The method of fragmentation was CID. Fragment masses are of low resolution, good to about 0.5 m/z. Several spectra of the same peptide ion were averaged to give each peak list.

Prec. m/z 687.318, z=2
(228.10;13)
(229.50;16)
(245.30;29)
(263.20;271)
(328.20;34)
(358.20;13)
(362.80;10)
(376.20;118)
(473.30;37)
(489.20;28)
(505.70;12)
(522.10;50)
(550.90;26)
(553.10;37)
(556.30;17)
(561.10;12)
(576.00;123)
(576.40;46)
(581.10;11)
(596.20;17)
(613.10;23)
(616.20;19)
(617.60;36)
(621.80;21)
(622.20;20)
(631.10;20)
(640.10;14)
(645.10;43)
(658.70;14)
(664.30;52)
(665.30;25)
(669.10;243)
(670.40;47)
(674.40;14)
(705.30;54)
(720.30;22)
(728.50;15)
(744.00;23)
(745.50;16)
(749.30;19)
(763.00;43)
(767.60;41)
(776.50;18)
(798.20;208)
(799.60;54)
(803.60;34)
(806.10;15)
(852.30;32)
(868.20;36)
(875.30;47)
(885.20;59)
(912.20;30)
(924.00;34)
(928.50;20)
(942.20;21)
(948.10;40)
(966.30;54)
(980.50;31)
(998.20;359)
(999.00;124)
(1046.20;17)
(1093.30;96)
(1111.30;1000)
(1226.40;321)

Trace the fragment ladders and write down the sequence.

Converting the precursor at m/z 687.318 (2+) to neutral mass gives 1372.621 Da.

Series: y; read from: C-terminus; start: water plus a proton (19.018):
y2 263.20: +244.18 = a gap that could be D + E, or F + P, or L/I + M, or M(+15.99) + P
y3 376.20: +113.00 = L/I
y4 489.20: +113.00 = L/I
y5 576.00: +86.80 = S
y6 705.30: +129.30 = E
y7 852.30: +147.00 = F
y? 966.30: +114.00 = maybe N, or G + G
From the end of the y ladder to the whole peptide (MH+): 407.33 = unidentified residues

Reading the b ions from the N-terminus, with a proton (1.007) as the start:
b? 522.10: +521.09 = unidentified residues
b? 669.10: +147.00 = F
b? 798.20: +129.10 = E
b? 885.20: +87.00 = S
b? 998.20: +113.00 = L/I
b? 1111.30: +113.10 = L/I
b? 1226.40: +115.10 = D
Taking water and the last b ion from MH+ leaves 129.22 = E

Sequence with mass gaps: (407.33 Da)(114.00 Da)FESLLDE. Mass does not tell L from I, so L stands for either.

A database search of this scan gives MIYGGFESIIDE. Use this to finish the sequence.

The gap of 407.33 is MIY, calculated 407.188.
The gap of 114.00 is GG, calculated 114.043.
Its calculated mass is 1372.622 Da, and the precursor gives 1372.621.

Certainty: 0.99
Peak annotations:
- y2, 263.20
- y3, 376.20
- y4, 489.20
- y5, 576.00
- y6, 705.30
- y7, 852.30
- y9, 966.30
- b5, 522.10
- b6, 669.10
- b7, 798.20
- b8, 885.20
- b9, 998.20
- b10, 1111.30
- b11, 1226.40
- b9-H2O, 980.50
- b10-H2O, 1093.30